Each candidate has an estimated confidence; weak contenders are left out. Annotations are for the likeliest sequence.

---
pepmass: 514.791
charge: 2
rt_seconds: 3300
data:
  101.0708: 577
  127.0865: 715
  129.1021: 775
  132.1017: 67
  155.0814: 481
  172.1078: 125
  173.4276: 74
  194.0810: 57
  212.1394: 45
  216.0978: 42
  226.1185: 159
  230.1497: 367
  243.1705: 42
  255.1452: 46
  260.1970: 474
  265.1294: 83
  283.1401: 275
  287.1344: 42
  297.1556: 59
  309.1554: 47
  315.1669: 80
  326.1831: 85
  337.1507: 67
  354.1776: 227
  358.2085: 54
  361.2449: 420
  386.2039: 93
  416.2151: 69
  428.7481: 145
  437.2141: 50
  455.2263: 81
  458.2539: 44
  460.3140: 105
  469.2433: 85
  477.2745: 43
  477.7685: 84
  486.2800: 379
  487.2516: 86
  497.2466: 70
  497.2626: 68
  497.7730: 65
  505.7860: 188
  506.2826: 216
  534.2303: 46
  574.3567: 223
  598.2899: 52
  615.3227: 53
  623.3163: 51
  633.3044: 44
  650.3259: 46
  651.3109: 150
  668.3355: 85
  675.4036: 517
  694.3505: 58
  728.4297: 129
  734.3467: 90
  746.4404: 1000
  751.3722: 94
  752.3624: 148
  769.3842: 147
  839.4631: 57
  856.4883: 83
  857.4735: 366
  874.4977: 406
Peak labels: 132.1017 y(1), 260.1970 y(2), 361.2449 y(3), 460.3140 y(4), 574.3567 y(5), 675.4036 y(6), 746.4404 y(7), 874.4977 y(8), 486.2800 y(9)²⁺, 155.0814 b(2), 283.1401 b(3), 354.1776 b(4), 455.2263 b(5), 668.3355 b(7), 769.3842 b(8), 243.1705 y(2)-NH3, 728.4297 y(7)-H2O, 856.4883 y(8)-H2O, 857.4735 y(8)-NH3, 428.7481 y(8)-H2O²⁺, 477.2745 y(9)-H2O²⁺, 477.7685 y(9)-NH3²⁺, 265.1294 b(3)-H2O, 337.1507 b(4)-NH3, 437.2141 b(5)-H2O, 650.3259 b(7)-H2O, 651.3109 b(7)-NH3, 751.3722 b(8)-H2O, 752.3624 b(8)-NH3, 127.0865 a(2), 255.1452 a(3), 326.1831 a(4), 505.7860 precursor-H2O²⁺, 506.2826 precursor-NH3²⁺, 212.1394 internal TK-H2O, 216.0978 internal TN, 226.1185 internal PQ, 230.1497 internal TK, 287.1344 internal ATN, 297.1556 internal PQA, 315.1669 internal TNV, 386.2039 internal ATNV, 416.2151 internal TNVT, 101.0708 imm(Q)
Likeliest peptide: GPQATNVTKL [very strong, 99%]
Mods: none | Molecular formula: C44H77N13O15 | Share of listed intensity explained: 82% | Bond coverage: 9 of 9 | From protein: Cold-shock DNA-binding domain protein (CLOSTASPAR_04399, C0D553) | Residues: 56-65 | Organism: [Clostridium] asparagiforme | Precursor neutral mass: 1027.567 Da | Residues whose order the peaks leave open: none

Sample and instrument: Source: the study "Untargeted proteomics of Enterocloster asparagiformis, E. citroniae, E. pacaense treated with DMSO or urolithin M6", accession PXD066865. The sample: material: cell lysate; treatment: vehicle (DMSO); time: 4 h. Proteins were proteolysed with trypsin. Tandem mass spectra were obtained on Orbitrap Fusion.